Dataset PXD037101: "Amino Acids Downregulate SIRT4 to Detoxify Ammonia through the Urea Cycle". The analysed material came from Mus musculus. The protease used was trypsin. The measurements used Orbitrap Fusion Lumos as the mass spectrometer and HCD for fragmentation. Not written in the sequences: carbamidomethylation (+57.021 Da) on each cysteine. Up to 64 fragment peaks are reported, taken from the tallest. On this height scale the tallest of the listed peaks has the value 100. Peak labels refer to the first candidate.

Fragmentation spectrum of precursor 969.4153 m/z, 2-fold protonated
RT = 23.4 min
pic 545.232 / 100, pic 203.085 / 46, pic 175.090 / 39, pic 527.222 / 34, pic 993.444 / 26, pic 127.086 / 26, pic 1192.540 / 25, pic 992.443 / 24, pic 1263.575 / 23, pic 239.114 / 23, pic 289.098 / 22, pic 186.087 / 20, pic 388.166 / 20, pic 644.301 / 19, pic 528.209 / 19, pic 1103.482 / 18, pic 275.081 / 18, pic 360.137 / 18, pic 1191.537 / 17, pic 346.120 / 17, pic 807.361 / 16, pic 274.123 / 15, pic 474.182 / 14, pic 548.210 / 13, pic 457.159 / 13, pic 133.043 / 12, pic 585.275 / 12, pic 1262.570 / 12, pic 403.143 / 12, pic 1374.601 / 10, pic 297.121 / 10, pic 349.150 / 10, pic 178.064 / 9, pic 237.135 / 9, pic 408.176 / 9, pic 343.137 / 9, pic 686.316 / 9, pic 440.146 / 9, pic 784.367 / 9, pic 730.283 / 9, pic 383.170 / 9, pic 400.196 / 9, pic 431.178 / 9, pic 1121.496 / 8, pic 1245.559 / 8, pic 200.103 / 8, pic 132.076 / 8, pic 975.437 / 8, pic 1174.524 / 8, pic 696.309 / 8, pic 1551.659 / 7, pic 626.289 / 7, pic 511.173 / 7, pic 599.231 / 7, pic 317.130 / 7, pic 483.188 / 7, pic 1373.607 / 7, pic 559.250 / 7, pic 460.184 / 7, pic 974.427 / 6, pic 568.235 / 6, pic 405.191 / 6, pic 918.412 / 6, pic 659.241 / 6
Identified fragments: 133.043: immonium C(cam), 175.090: a2+, 186.087: AN internal, 200.103: QA internal, 203.085: b2+, 237.135: VH internal, 239.114: HT internal, 274.123: b3+, 275.081: NC internal, 289.098: CQ internal, 317.130: MAN internal, 346.120: ANC internal, 349.150: GQY internal, 383.170: HTGS internal, 388.166: b4+, 400.196: YVH internal, 408.176: y5+, 527.222: y6-H2O+, 545.232: y6+, 626.289: y7-H2O+, 644.301: y7+, 807.361: y8+, 974.427: y10-H2O+, 975.437: y10-H2O+ isotope, 992.443: y10+, 993.444: y10+ isotope, 1103.482: y11-NH3+, 1174.524: y12-NH3+, 1191.537: y12+, 1192.540: y12+ isotope, 1245.559: y13-NH3+, 1262.570: y13+, 1373.607: y14-NH3+, 1374.601: y14-NH3+ isotope
Peptide: AMANCQAAQGQYVHTGSSG (almost certain)
Mods: only the fixed ones
Theoretical neutral mass: 1936.8156 Da
Mass error: +0.2 ppm
Bond coverage: 10 of 18
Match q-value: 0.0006
Species: Mus musculus
Observed mass: 1936.816 Da
Peptide ends: one end was not made by the enzyme
Order not fixed by the main ion series: A1-M2, C5-Q6, A8-Q9, G10-Q11, T15-G19